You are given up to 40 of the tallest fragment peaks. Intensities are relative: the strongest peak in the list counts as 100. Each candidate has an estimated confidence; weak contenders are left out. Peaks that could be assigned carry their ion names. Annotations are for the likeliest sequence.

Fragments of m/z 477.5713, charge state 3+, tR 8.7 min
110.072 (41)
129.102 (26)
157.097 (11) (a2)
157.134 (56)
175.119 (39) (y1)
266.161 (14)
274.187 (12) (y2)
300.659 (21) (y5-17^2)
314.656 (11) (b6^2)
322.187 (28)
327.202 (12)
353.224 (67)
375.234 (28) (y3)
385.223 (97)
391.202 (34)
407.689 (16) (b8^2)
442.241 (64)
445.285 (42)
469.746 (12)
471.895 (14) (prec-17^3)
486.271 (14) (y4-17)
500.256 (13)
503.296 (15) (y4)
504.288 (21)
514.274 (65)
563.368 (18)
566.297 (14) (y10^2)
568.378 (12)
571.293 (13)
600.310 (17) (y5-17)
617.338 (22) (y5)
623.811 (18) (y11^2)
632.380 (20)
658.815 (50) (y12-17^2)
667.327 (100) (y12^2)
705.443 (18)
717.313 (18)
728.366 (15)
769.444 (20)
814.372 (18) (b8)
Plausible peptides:
* PSDRTAADNQTVR, secure, 99%
PTMs: none | Calculated mass: 1429.6910 Da | Error: +0.8 ppm | Intensity explained: 37% | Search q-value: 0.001 | From protein: Anti-oxydant protein, AhpC/TSA family (FRAAL0302, Q0RTW8) | Location: 119-131 | Observed mass: 1429.692 Da | Cleavage: one end was not made by the enzyme | Order not shown by the fragments: R4-A6, A7-D8

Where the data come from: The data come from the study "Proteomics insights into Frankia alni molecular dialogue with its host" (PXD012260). Origin (species): Frankia alni ACN14a. The sample was digested using trypsin. For these measurements the instrument was Q Exactive.